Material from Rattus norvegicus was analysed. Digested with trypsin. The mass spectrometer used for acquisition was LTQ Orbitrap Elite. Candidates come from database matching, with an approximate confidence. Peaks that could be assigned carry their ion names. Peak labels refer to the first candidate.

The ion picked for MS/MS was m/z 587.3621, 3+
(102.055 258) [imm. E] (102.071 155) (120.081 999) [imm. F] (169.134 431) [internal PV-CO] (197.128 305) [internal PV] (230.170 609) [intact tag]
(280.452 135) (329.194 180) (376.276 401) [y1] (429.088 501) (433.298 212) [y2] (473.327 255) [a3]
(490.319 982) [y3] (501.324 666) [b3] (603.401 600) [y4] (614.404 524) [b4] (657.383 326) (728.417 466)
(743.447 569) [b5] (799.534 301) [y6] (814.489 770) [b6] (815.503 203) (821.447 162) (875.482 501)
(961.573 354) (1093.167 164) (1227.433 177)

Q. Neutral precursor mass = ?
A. 1759.064 Da, where the mass equals 3 times (m/z − 1.00728).

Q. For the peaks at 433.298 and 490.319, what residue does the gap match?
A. Gap: 57.021 | Match: glycine (G) | Residue mass: 57.021

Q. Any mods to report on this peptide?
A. Yes, the peptide carries a TMT 6/10/11-plex tag on the N-terminus and a TMT 6/10/11-plex tag on K13.

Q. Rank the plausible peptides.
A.
- (tmt)-GTLIEAFPVLGGK(tmt)	0.99

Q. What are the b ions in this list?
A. b3, b4, b5 and b6.

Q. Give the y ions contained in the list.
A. y1, y2, y3, y4 and y6.

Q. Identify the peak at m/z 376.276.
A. Peak m/z 376.276 -> y1: the last residue (K), charge 1+.

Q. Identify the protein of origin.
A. Tripeptidyl-peptidase 2 (Tpp2, Q64560), residues 716 to 728.